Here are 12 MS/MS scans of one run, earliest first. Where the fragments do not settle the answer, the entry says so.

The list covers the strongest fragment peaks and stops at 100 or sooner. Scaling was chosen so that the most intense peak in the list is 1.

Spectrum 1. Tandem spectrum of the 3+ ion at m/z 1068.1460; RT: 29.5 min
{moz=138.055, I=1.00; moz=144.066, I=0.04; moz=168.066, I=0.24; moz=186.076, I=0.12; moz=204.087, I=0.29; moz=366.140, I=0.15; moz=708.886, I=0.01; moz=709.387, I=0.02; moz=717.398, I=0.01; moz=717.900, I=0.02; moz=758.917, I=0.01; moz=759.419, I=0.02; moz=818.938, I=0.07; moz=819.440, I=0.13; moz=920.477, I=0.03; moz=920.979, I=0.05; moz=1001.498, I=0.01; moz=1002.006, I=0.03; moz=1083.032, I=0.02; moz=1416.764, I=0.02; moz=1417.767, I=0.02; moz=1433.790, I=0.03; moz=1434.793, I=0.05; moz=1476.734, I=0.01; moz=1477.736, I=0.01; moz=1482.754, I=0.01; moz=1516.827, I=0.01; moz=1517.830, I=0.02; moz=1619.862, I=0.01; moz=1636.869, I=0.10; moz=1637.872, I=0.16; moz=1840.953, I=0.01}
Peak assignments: no ion series assigned
Likeliest peptide: no peptide assigned

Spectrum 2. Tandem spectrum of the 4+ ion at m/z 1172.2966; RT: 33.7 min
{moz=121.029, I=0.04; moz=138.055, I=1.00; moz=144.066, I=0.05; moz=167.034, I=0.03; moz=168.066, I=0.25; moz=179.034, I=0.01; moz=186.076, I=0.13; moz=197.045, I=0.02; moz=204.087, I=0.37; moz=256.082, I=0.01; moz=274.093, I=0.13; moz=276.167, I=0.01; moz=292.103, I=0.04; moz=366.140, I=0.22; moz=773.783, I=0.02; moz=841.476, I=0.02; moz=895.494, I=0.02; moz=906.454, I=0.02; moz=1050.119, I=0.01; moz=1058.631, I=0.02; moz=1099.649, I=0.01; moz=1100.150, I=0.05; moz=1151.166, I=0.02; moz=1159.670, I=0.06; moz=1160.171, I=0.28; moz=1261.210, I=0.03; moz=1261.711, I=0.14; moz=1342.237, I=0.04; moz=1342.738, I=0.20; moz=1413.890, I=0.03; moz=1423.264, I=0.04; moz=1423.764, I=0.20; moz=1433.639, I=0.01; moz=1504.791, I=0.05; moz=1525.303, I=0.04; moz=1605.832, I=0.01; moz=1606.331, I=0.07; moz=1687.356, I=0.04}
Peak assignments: 276.167 is y2, 1413.890 is b4, 138.055 is HexNAc fragment oxonium, 144.066 is HexNAc fragment oxonium, 168.066 is HexNAc-2H2O oxonium, 186.076 is HexNAc-H2O oxonium, 204.087 is HexNAc oxonium, 274.093 is NeuAc-H2O oxonium, 292.103 is NeuAc oxonium, 366.140 is HexHexNAc oxonium, 773.783 is Y1^3+, 841.476 is Y2^3+, 895.494 is Y3^3+, 1058.631 is Y0^2+, 1160.171 is Y1^2+, 1261.711 is Y2^2+, 1342.738 is Y3^2+, 1423.764 is Y4^2+, 1504.791 is Y5^2+
Likeliest peptide: (+304.21)-K(+304.21)K(+304.21)EDALN(+2569.90)ETR (fairly confident, 90%)

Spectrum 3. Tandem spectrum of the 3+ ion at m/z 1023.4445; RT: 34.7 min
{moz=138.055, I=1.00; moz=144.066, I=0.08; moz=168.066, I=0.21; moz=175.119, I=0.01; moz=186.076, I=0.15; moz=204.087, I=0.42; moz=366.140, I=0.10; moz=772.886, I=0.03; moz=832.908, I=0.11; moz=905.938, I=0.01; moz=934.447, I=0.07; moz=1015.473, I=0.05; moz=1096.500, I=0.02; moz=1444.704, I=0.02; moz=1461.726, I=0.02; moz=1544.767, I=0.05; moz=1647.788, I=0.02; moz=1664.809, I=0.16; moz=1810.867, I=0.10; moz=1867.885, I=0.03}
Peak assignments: no ion series assigned
Likeliest peptide: unidentified

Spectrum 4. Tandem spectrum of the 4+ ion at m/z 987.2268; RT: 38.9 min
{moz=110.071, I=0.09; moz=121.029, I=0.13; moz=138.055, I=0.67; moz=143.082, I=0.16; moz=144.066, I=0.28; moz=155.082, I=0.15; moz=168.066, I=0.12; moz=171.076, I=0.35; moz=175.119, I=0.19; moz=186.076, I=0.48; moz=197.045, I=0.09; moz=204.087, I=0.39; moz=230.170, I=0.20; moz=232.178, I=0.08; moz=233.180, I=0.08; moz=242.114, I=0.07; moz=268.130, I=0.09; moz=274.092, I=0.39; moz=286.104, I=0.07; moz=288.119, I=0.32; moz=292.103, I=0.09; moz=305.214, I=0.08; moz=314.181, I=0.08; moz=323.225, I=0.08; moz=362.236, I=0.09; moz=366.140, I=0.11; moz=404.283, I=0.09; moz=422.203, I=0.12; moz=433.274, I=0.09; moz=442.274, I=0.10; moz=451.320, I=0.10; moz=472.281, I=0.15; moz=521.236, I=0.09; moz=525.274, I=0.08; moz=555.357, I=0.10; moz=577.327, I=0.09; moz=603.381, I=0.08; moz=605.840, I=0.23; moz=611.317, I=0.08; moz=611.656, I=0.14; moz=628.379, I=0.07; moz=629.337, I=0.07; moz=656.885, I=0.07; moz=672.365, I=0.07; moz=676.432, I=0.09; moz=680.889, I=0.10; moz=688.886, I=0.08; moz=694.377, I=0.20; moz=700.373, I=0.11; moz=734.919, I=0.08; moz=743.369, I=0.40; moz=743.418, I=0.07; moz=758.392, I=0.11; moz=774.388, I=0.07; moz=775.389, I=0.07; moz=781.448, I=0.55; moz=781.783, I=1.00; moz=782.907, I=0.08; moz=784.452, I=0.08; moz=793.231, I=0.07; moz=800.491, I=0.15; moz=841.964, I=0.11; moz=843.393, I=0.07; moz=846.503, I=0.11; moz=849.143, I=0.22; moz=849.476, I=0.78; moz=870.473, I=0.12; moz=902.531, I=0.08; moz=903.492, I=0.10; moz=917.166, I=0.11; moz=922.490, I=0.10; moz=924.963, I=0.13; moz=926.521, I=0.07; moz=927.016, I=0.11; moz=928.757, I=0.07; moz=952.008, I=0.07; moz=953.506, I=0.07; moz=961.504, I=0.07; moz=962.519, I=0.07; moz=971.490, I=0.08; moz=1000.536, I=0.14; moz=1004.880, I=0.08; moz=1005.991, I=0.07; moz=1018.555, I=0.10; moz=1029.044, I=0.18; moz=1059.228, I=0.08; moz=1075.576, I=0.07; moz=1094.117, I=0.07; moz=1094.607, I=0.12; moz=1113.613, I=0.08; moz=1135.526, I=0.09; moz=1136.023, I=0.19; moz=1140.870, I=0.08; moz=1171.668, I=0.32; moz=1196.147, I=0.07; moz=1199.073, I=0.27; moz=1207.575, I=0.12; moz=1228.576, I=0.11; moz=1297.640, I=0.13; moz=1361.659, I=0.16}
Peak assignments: no ion series assigned
Likeliest peptide: no confident match

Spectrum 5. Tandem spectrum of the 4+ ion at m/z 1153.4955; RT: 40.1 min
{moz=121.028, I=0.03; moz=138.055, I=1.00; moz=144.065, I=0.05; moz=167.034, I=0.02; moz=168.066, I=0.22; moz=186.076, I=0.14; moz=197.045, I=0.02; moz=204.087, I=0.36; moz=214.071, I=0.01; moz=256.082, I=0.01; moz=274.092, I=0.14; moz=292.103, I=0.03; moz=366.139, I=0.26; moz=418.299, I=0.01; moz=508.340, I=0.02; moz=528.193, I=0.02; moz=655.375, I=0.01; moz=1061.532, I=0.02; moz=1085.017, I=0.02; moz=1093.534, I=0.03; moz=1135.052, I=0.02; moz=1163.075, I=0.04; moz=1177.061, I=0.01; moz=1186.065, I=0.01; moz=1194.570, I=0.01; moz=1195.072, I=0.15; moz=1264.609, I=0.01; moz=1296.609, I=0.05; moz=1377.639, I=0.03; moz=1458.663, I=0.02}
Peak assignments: 508.340 is y2, 655.375 is y3, 418.299 is b1, 138.055 is HexNAc fragment oxonium, 144.065 is HexNAc fragment oxonium, 168.066 is HexNAc-2H2O oxonium, 186.076 is HexNAc-H2O oxonium, 204.087 is HexNAc oxonium, 274.092 is NeuAc-H2O oxonium, 292.103 is NeuAc oxonium, 366.139 is HexHexNAc oxonium, 528.193 is Hex2HexNAc oxonium, 1093.534 is Y0^2+, 1195.072 is Y1^2+, 1296.609 is Y2^2+, 1377.639 is Y3^2+, 1458.663 is Y4^2+
Likeliest peptide: (+304.21)-ISEENETTC(+57.02)YM(+15.99)GK(+304.21), glycosylated (about 2425 Da of glycan, composition uncertain) (fairly confident, 90%)

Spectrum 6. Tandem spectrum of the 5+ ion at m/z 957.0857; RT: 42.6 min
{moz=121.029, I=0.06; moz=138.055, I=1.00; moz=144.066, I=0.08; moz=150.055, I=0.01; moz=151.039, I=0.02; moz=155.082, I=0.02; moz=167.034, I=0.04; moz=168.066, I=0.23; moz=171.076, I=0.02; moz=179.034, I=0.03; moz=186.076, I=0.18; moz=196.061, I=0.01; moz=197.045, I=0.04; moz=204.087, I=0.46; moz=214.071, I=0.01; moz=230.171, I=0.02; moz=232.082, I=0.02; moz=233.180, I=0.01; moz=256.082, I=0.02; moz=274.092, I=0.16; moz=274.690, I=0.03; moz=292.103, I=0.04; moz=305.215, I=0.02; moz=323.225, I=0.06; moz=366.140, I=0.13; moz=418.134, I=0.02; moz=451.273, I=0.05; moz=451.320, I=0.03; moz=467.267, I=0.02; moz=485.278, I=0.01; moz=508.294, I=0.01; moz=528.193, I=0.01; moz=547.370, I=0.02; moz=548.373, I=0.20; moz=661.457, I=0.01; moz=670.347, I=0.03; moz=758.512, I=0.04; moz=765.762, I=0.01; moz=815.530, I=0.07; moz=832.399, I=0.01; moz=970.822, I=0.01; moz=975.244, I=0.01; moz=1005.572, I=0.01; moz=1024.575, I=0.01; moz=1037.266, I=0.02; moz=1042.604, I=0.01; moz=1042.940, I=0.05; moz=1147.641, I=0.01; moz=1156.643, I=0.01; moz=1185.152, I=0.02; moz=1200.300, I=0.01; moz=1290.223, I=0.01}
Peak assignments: 451.320 is y1, 548.373 is y2, 274.690 is y2^2+, 661.457 is y3, 758.512 is y4, 815.530 is y5, 1005.572 is b12^2+, 138.055 is HexNAc fragment oxonium, 144.066 is HexNAc fragment oxonium, 168.066 is HexNAc-2H2O oxonium, 186.076 is HexNAc-H2O oxonium, 204.087 is HexNAc oxonium, 366.140 is HexHexNAc oxonium, 528.193 is Hex2HexNAc oxonium, 975.244 is Y0^3+, 1042.940 is Y1^3+, 155.082 is GP internal, 305.215 is whole tag
Likeliest peptide: (+304.21)-K(+304.21)LHINHNNLTESVGPLPK(+304.21) plus an N-glycan near 1858 Da; its composition is open (fairly confident, 90%)

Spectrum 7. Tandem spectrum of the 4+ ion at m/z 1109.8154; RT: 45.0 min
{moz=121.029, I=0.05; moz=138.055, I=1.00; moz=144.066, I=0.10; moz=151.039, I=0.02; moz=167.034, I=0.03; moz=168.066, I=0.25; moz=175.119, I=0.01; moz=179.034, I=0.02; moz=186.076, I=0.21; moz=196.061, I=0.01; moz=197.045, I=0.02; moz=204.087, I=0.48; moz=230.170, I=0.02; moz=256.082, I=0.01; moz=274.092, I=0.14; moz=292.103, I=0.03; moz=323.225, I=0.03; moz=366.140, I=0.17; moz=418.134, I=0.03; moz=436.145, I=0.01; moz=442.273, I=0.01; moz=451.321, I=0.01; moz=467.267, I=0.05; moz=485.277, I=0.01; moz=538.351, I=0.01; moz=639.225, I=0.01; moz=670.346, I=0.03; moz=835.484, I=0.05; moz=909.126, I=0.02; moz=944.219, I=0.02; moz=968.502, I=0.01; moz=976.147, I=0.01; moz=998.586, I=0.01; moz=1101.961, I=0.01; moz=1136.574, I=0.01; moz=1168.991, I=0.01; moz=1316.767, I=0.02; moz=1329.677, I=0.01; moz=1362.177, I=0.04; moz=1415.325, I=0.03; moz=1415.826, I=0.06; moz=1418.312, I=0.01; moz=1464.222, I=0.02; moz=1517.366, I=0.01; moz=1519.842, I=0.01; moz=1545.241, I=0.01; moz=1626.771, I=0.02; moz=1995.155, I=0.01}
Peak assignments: no ion series assigned
Likeliest peptide: unidentified

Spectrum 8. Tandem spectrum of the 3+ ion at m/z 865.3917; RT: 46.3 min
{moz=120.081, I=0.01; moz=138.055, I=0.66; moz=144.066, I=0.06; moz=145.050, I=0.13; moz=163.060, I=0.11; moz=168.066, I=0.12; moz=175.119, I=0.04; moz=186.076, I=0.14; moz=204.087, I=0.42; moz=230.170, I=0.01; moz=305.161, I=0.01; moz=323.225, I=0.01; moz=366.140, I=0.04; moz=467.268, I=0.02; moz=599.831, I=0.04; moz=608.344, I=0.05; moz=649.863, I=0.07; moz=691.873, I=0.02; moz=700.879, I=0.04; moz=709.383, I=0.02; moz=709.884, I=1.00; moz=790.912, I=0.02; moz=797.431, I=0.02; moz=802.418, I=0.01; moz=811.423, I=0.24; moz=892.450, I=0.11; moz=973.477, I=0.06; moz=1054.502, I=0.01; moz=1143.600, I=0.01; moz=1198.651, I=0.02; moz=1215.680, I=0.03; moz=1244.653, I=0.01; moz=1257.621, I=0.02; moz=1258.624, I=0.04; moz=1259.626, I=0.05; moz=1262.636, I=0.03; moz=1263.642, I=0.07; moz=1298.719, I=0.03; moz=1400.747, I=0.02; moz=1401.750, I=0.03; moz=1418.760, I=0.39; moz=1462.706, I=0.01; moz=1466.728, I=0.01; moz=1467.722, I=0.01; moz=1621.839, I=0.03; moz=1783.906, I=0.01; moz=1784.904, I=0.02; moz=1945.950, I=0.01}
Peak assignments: 175.119 is y1, 797.431 is y7, 305.161 is y2-17, 138.055 is HexNAc fragment oxonium, 144.066 is HexNAc fragment oxonium, 168.066 is HexNAc-2H2O oxonium, 186.076 is HexNAc-H2O oxonium, 204.087 is HexNAc oxonium, 366.140 is HexHexNAc oxonium, 608.344 is Y0^2+, 709.884 is Y1^2+, 811.423 is Y2^2+, 892.450 is Y3^2+, 973.477 is Y4^2+, 1054.502 is Y5^2+, 1215.680 is Y0, 1418.760 is Y1, 1621.839 is Y2, 1783.906 is Y3, 1945.950 is Y4, 120.081 is immonium F, 1784.904 is Y3 13C
Likeliest peptide: (+304.21)-N(+1378.48)GSLFAFR (fairly confident, 90%)

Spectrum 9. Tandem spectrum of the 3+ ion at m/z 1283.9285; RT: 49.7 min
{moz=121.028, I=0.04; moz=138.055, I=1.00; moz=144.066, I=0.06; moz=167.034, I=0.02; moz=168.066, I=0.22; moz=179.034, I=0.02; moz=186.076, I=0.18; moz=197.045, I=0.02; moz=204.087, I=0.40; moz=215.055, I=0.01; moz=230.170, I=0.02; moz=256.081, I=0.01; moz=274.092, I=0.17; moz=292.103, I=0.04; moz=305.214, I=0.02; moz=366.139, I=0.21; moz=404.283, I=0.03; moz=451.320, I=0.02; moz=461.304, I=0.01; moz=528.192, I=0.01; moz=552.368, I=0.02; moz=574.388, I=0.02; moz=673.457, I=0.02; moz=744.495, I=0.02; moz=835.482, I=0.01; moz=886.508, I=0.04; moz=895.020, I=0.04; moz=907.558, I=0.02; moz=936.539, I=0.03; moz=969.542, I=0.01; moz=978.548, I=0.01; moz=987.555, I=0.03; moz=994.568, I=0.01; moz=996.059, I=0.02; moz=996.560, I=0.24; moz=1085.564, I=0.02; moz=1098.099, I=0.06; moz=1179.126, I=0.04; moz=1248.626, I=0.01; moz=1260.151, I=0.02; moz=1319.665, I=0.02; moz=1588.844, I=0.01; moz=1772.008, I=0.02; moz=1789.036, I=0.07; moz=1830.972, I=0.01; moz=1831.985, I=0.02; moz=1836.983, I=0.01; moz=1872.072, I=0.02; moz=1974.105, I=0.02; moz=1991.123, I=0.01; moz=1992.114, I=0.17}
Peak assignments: 451.320 is y1, 552.368 is y2, 404.283 is b1, 461.304 is b2, 574.388 is b3, 673.457 is b4, 744.495 is b5, 907.558 is b6, 138.055 is HexNAc fragment oxonium, 144.066 is HexNAc fragment oxonium, 168.066 is HexNAc-2H2O oxonium, 186.076 is HexNAc-H2O oxonium, 204.087 is HexNAc oxonium, 366.139 is HexHexNAc oxonium, 528.192 is Hex2HexNAc oxonium, 895.020 is Y0^2+, 996.560 is Y1^2+, 1098.099 is Y2^2+, 1179.126 is Y3^2+, 1260.151 is Y4^2+, 1789.036 is Y0, 1992.114 is Y1, 305.214 is whole tag
Likeliest peptide: (+304.21)-VGLVAYSNETK(+304.21), glycosylated (about 2061 Da of glycan, composition uncertain) (fairly confident, 90%)

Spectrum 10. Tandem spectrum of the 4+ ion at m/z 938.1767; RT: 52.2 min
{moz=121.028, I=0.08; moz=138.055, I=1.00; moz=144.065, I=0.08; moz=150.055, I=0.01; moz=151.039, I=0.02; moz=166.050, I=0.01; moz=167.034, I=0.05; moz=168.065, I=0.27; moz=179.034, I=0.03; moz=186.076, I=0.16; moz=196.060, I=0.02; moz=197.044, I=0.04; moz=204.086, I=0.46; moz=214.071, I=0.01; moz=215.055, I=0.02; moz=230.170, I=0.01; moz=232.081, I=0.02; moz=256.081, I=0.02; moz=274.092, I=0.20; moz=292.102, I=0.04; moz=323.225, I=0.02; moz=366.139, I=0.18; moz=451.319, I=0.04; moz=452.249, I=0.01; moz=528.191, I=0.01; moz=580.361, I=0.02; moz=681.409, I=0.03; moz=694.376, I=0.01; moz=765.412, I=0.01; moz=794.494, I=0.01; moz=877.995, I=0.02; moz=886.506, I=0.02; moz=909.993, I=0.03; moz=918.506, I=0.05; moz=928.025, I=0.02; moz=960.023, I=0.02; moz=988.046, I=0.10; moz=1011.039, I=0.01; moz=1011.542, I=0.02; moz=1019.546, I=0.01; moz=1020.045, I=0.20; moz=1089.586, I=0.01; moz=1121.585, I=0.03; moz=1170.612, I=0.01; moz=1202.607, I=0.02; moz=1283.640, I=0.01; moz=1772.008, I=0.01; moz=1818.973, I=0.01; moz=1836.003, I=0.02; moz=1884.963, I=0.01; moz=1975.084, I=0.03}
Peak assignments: 451.319 is y1, 580.361 is y2, 681.409 is y3, 794.494 is y4, 452.249 is b1, 694.376 is b3, 765.412 is b4, 138.055 is HexNAc fragment oxonium, 144.065 is HexNAc fragment oxonium, 168.065 is HexNAc-2H2O oxonium, 186.076 is HexNAc-H2O oxonium, 204.086 is HexNAc oxonium, 274.092 is NeuAc-H2O oxonium, 292.102 is NeuAc oxonium, 366.139 is HexHexNAc oxonium, 528.191 is Hex2HexNAc oxonium, 918.506 is Y0^2+, 1020.045 is Y1^2+, 1121.585 is Y2^2+, 1202.607 is Y3^2+, 1283.640 is Y4^2+, 1836.003 is Y0
Likeliest peptide: (+304.21)-M(+15.99)LEAYN(+1913.68)LTEK(+304.21) (fairly confident, 90%)

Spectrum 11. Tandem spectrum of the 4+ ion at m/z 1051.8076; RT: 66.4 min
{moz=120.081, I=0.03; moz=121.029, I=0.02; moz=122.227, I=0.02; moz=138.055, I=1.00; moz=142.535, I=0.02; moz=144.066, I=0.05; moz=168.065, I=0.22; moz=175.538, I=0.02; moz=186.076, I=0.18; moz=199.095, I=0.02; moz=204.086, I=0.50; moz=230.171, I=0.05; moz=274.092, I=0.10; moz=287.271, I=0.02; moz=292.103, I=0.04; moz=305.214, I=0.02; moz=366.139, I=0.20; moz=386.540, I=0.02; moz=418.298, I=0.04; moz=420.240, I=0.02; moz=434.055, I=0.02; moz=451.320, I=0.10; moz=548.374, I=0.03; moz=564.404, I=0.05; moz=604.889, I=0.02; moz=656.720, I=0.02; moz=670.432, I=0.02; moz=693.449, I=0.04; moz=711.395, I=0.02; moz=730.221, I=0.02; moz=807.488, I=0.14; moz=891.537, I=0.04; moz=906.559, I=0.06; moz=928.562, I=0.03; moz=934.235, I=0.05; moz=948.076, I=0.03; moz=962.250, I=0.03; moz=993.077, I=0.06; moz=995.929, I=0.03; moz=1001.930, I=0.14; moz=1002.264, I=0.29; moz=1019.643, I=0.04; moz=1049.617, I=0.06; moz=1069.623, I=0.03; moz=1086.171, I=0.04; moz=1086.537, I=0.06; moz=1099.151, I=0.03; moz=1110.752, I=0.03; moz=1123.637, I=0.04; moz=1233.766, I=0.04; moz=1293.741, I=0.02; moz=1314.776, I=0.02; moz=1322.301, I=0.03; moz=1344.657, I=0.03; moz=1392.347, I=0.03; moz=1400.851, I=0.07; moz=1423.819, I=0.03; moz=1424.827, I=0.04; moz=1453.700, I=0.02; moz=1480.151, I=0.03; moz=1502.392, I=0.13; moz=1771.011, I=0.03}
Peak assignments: 451.320 is y1, 564.404 is y2, 693.449 is y3, 807.488 is y4, 906.559 is y5, 1019.643 is y6, 1233.766 is y8, 418.298 is b1, 1110.752 is b4, 891.537 is b10^2+, 948.076 is b11^2+, 138.055 is HexNAc fragment oxonium, 144.066 is HexNAc fragment oxonium, 168.065 is HexNAc-2H2O oxonium, 186.076 is HexNAc-H2O oxonium, 204.086 is HexNAc oxonium, 366.139 is HexHexNAc oxonium, 934.235 is Y0^3+, 1001.930 is Y1^3+, 1069.623 is Y2^3+, 1123.637 is Y3^3+, 1400.851 is Y0^2+, 1502.392 is Y1^2+, 120.081 is immonium F, 305.214 is whole tag, 1002.264 is Y1^3+ 13C
Likeliest peptide: (+304.21)-IFLK(+304.21)EVNDTLLVNELK(+304.21) with an N-glycan of about 1404 Da, composition not settled (fairly confident, 90%)

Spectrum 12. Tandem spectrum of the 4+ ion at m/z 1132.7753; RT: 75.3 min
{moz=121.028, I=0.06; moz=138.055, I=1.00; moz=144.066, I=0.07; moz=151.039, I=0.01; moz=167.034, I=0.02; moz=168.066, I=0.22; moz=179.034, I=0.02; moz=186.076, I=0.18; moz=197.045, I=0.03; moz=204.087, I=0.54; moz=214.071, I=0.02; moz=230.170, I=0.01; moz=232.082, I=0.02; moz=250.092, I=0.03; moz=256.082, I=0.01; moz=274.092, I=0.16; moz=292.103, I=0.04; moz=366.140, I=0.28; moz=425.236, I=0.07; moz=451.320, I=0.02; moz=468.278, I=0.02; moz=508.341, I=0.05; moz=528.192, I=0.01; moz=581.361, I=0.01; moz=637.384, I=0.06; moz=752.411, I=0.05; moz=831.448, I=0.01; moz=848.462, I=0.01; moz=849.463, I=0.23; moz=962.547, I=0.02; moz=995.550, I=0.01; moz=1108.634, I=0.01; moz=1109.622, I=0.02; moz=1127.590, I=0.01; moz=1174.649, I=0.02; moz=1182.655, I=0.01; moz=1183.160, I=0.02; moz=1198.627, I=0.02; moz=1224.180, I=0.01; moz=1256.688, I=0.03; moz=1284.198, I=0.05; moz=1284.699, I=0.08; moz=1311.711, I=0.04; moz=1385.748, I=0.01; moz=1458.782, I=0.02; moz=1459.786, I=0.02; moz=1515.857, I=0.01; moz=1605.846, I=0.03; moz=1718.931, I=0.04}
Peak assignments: 451.320 is y1, 508.341 is y2, 637.384 is y3, 752.411 is y4, 849.463 is y5, 425.236 is y5^2+, 962.547 is y6, 1109.622 is y7, 1256.688 is y8, 468.278 is b1, 581.361 is b2, 995.550 is b7, 1108.634 is b8, 1515.857 is b11, 831.448 is y5-18, 1385.748 is b10-17, 138.055 is HexNAc fragment oxonium, 144.066 is HexNAc fragment oxonium, 168.066 is HexNAc-2H2O oxonium, 186.076 is HexNAc-H2O oxonium, 204.087 is HexNAc oxonium, 274.092 is NeuAc-H2O oxonium, 292.103 is NeuAc oxonium, 366.140 is HexHexNAc oxonium, 528.192 is Hex2HexNAc oxonium, 1182.655 is Y0^2+, 1284.198 is Y1^2+, 1183.160 is Y0^2+ 13C, 1284.699 is Y1^2+ 13C
Likeliest peptide: (+304.21)-YLGN(+2163.75)ATAIFFLPDEGK(+304.21) (fairly confident, 90%)

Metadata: organism=Homo sapiens. Glycoproteomic profiling of human aortic valve leaflets to study extracellular matrix and proteoglycan (hyalectan) remodeling in calcific aortic valve disease. Control valves from transplant donors were compared with noncalcified and calcified regions of diseased valves, multiplexed by TMTpro labelling with a pooled reference channel. Guanidine HCl extracts of valve leaflets; reduction, alkylation, trypsin/LysC digestion, C18 cleanup, TMTpro 16plex labelling, HILIC-Z glycopeptide enrichment into 16 fractions; nanoLC C18 on Orbitrap Ascend with HCD-alt-EThcD. The sample: material: aortic valve leaflet; extract: guanidine HCl extract, glycopeptide enriched (HILIC-Z); multiplexed groups: control valve, noncalcified and calcified regions of diseased valve, pooled reference. Digested with trypsin. Run on Orbitrap Ascend, fragmented with HCD.